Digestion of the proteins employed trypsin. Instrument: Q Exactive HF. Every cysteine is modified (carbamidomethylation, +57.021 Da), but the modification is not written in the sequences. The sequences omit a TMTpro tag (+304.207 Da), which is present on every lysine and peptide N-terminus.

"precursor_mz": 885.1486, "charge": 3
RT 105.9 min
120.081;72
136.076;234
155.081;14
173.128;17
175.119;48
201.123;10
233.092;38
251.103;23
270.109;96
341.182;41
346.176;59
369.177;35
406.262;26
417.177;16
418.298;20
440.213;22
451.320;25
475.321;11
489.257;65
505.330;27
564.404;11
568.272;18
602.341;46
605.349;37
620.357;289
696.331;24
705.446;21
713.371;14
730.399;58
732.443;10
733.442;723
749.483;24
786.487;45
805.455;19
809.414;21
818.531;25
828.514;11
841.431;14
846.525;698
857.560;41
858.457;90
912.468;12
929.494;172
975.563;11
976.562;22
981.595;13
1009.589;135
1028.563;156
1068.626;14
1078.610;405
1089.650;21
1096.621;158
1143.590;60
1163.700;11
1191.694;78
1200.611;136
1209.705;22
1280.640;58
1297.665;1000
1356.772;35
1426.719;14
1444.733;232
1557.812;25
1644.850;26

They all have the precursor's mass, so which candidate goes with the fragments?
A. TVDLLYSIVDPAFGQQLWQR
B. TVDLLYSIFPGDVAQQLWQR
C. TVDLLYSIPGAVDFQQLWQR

Answer: B
Matched b and y ions: 16 for A, 22 for B and 16 for C.

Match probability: 99%
Assigned peaks:
* 1297.665 = y11+
* 733.442 = b4+
* 846.525 = b5+
* 1078.610 = b7-H2O+
* 620.357 = b3+
* 136.076 = Imm-Y
* 1444.733 = y12+
* 929.494 = y7+
* 1096.621 = b7+
* 1028.563 = y8+
* 1200.611 = y10+
* 1009.589 = b6+
* 270.109 = internal PGD
* 858.457 = y6+
* 1191.694 = b8-H2O+
* 120.081 = Imm-F
* 489.257 = y3+
* 1143.590 = y9+
* 1280.640 = y11-NH3+
* 730.399 = y5+
* 175.119 = y1+
* 602.341 = y4+
* 233.092 = internal YS-H2O
* 369.177 = internal PGDV
* 1356.772 = b9+
* 505.330 = b2+
* 406.262 = b1+
* 1644.850 = y14+
* 818.531 = a5+
* 1557.812 = y13+
* 251.103 = internal YS
* 1209.705 = b8+
* 440.213 = internal PGDVA
* 705.446 = a4+
* 568.272 = internal PGDVAQ
* 173.128 = internal SI-CO
* 417.177 = internal FPGD
* 155.081 = internal PG
* 1068.626 = a7+
* 841.431 = y6-NH3+
* 713.371 = y5-NH3+
* 1426.719 = y12-H2O+
* 981.595 = a6+
* 912.468 = y7-NH3+
* 828.514 = b5-H2O+
* 201.123 = internal SI